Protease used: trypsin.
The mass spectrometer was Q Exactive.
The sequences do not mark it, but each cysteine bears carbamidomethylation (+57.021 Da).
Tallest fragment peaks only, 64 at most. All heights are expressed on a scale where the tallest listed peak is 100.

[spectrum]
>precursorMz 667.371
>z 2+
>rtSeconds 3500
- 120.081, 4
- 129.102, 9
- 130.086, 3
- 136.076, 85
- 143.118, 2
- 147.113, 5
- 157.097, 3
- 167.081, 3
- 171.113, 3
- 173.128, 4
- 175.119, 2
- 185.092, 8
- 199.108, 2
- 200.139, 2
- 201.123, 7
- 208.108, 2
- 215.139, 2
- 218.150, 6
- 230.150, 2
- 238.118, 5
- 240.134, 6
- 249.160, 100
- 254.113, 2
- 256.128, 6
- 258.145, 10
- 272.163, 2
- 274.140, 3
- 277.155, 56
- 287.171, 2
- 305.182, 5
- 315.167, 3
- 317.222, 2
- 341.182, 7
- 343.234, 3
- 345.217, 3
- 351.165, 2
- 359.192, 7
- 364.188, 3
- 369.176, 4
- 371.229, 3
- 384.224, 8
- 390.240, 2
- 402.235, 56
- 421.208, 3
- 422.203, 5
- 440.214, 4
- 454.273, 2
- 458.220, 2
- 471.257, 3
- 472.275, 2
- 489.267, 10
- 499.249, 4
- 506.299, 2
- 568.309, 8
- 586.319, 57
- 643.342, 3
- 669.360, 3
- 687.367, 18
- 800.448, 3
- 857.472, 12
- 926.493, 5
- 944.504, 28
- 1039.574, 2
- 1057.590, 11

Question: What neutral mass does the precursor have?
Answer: Multiplying (m/z − 1.00728) by 2 gives a neutral mass of 1332.727 Da.

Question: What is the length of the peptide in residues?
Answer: It contains 13 residues.

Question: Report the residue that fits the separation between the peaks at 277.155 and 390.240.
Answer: The separation is 113.085, consistent with leucine or isoleucine (L/I) at residue mass 113.084.

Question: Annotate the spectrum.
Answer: y1-H2O (129.102), y1-NH3 (130.086), imm Y (136.076), int. GL-CO (143.118), y1 (147.113), int. PS-CO (157.097), int. PS-H2O (167.081), int. GL (171.113), int. PS (185.092), int. TP (199.108), y2-H2O (200.139), y2-NH3 (201.123), int. LT (215.139), y2 (218.150), int. PSA-H2O (238.118), int. ISG-H2O (240.134), a2 (249.160), int. PSA (256.128), int. ISG (258.145), int. GLT (272.163), b2 (277.155), y3-H2O (287.171), y3 (305.182), int. SGLT (359.192), int. YIS (364.188), int. PSPS (369.176), int. ISGL (371.229), y4-H2O (384.224), b3 (390.240), y4 (402.235), int. YISG (421.208), int. PSPSA (440.214), y5-H2O (471.257), y5 (489.267), y6-H2O (568.309), y6 (586.319), y7-H2O (669.360), y7 (687.367), y8 (800.448), y9 (857.472), y10-H2O (926.493), y10 (944.504), y11-H2O (1039.574), y11 (1057.590)

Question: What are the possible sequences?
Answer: IYISGLTPSPSAK - almost certain, 99%

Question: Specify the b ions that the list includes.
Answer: b2 and b3.